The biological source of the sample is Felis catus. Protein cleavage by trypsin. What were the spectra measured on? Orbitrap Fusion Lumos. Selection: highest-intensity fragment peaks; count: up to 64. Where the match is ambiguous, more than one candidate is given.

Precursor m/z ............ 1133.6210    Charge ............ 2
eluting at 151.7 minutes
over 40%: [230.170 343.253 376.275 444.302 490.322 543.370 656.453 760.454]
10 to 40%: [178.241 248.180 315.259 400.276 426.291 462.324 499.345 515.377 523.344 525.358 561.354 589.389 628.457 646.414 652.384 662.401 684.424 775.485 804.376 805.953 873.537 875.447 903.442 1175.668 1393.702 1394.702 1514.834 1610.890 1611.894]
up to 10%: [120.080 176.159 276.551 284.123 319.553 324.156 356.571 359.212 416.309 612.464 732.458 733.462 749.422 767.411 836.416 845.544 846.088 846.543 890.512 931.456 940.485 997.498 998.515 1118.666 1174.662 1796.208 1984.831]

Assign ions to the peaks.
376.28 y1 +K[+229.1629], 523.34 y2 +F, 652.38 y3 +E, 767.41 y4 +D, 997.50 y6 +TE, 1393.70 y10, 343.25 b1 +[+229.1629]-L, 490.32 b2 +F, 589.39 b3 +V, 646.41 b4 +G, 760.45 b5 +N, 873.54 b6 +L, 315.26 a1, 462.32 a2, 732.46 a5, 845.54 a6, 284.12 internal PAD, 120.08 F immonium, 230.17 intact tag, 1394.70 y10 M+1

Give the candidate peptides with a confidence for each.
[+229.1629]-LFVGNLPADITEDEFK[+229.1629]
Assignment confidence: 0.99

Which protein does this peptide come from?
RRM domain-containing protein (SFPQ, A0ABI7ZG06), residues 293 to 308.

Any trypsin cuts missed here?
No.

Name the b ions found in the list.
b1, b2, b3, b4, b5 and b6.

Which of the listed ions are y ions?
y1, y2, y3, y4, y6 and y10.